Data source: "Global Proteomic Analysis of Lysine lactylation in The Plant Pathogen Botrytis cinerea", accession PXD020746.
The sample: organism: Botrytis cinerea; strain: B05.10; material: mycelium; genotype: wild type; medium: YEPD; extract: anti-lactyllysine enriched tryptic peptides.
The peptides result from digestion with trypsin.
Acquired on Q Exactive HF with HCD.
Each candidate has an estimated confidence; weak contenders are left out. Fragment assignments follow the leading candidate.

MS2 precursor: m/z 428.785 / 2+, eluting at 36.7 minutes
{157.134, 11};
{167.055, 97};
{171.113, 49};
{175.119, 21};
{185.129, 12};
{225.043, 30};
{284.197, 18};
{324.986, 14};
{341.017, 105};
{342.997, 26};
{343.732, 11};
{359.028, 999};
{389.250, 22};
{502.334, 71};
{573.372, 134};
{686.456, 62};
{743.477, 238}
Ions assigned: 175.119: y1 +R; 389.250: y2 +K[hydroxyisobutyryl]; 502.334: y3 +L; 573.372: y4 +A; 686.456: y5 +L; 343.732: y5(2+); 743.477: y6 +G; 171.113: b2 +IG; 284.197: b3 +L
Assignment: IGLALK[hydroxyisobutyryl]R
Estimated confidence: 0.90
Mods: hydroxyisobutyrylation on K6
Elemental formula: C39H73N11O10
Matched intensity: 33%